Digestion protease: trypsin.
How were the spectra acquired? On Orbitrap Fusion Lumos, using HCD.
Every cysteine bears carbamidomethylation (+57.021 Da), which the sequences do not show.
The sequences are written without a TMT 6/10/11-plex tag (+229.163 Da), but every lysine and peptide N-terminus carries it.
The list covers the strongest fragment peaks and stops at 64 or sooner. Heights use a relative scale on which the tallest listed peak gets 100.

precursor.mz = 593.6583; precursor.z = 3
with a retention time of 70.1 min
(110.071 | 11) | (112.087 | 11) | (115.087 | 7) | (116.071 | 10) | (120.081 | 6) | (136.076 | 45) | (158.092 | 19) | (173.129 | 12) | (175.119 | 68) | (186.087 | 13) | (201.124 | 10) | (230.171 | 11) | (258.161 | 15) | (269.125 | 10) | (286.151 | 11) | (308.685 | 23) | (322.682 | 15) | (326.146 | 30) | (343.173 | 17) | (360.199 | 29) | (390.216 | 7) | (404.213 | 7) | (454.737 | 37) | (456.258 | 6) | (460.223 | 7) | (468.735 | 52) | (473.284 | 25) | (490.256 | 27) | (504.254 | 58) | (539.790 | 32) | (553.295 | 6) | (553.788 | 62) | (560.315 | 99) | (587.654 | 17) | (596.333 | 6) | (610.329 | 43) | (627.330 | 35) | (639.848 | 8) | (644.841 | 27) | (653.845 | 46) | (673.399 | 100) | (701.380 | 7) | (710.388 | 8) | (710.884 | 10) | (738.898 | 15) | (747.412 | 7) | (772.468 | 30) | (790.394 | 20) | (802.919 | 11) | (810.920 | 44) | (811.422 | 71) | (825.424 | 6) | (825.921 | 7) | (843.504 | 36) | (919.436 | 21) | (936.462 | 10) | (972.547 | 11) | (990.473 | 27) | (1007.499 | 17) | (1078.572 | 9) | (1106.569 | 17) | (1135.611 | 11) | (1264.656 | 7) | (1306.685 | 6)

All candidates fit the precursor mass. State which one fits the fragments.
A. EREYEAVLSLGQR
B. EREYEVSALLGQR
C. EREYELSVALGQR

Best fit: A
Per candidate, the matched b and y ions number 25 for A, 18 for B and 18 for C.

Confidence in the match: 0.99
Assigned peaks:
ion	m/z
imm R-NH3	112.087
imm Y	136.076
y1-NH3	158.092
internal LS-CO	173.129
y1	175.119
internal GQ	186.087
internal LS	201.124
intact tag	230.171
b2++	258.161
y2-NH3	286.151
b3++	322.682
y3-NH3	343.173
y3	360.199
b4++	404.213
y4-NH3	456.258
b5-NH3++	460.223
b5++	468.735
y4	473.284
b6++	504.254
b7++	553.788
y5	560.315
precursor-H2O+++	587.654
b8++	610.329
b3-NH3	627.330
b9-H2O++	644.841
b9++	653.845
y6	673.399
b10-H2O++	701.380
b10++	710.388
y12++	710.884
b11++	738.898
y7	772.468
b4-NH3	790.394
y8	843.504
b5-NH3	919.436
b5	936.462
y9	972.547
b6-NH3	990.473
b6	1007.499
a7	1078.572
b7	1106.569
y10	1135.611
y11	1264.656
b9	1306.685